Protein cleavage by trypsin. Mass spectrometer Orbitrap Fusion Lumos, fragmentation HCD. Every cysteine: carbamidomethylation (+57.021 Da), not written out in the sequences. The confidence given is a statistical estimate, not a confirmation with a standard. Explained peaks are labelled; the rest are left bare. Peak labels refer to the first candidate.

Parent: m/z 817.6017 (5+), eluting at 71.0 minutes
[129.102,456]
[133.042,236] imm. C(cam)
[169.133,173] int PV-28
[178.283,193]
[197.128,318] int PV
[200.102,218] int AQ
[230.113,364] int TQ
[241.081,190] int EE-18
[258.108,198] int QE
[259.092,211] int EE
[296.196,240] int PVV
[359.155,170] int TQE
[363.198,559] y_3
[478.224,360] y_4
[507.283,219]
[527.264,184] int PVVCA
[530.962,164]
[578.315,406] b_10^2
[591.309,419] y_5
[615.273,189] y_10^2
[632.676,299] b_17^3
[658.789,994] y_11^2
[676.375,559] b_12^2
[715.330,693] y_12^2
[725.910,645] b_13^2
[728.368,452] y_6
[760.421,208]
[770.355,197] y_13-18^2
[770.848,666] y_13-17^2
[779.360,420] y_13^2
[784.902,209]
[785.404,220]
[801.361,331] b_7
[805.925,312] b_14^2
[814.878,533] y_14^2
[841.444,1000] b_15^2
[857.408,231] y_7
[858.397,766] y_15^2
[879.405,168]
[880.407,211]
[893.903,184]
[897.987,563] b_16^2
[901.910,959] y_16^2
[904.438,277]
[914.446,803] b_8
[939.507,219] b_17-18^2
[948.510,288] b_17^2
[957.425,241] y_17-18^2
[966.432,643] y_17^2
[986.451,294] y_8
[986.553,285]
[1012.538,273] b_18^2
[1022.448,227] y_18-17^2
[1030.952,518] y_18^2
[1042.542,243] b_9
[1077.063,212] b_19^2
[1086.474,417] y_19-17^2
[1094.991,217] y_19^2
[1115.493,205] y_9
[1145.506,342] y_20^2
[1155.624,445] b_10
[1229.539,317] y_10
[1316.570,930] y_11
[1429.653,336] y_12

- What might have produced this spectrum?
    KADVEEEIKIPVVCALTQEESSAQLSNEEEHLDSTR (secure, 99%)

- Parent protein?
  Rab GTPase-binding effector protein 1 (RABEP1, Q15276), residues 337 to 372.